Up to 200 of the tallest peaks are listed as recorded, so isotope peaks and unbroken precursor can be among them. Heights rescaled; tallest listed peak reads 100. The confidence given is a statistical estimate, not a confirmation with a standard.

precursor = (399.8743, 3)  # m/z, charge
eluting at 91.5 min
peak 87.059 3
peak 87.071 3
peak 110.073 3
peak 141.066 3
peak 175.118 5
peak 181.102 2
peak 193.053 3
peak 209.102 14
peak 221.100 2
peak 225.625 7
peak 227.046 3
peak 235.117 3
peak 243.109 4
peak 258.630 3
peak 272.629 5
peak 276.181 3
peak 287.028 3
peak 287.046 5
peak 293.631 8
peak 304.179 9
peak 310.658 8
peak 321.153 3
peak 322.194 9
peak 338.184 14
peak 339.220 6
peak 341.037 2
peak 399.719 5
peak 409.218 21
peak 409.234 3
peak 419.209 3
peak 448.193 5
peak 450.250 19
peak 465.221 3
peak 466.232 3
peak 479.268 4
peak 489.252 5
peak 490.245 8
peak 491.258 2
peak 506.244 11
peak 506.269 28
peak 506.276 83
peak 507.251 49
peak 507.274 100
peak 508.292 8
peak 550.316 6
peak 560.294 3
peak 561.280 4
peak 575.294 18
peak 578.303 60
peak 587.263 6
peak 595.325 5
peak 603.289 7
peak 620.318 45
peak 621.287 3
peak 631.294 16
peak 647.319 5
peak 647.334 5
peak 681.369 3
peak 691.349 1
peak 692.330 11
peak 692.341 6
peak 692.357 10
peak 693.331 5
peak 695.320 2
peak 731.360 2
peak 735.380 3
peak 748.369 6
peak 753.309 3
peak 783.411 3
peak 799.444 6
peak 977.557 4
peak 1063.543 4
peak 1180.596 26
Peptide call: HAIQGANPAYR - 99%
PTMs: none | Chemical formula: C52H80N18O15 | Calculated monoisotopic mass: 1196.6051 Da | Error: -3.3 ppm | Backbone bonds with an ion: 9 of 10 | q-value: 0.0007 | Measured neutral mass: 1196.601 Da | Stretches of unproven order: H1-A2
Peak annotations: 110.073 (Imm-H), 175.118 (y1), 209.102 (b2), 225.625 (b4^2), 243.109 (internal-GAN), 304.179 (b3-H2O), 310.658 (y5^2), 321.153 (y2-NH3), 322.194 (b3), 338.184 (y2), 409.218 (y3), 450.250 (b4), 479.268 (a5), 489.252 (b5-H2O), 490.245 (b5-NH3), 506.269 (y4), 507.274 (b5), 560.294 (b6-H2O), 561.280 (b6-NH3), 578.303 (b6), 603.289 (y5-NH3), 620.318 (y5), 691.349 (y6), 692.341 (b7), 748.369 (y7)

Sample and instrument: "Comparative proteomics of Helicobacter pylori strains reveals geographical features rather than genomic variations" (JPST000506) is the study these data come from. Recorded for this sample: organism: Helicobacter pylori. Digested with trypsin.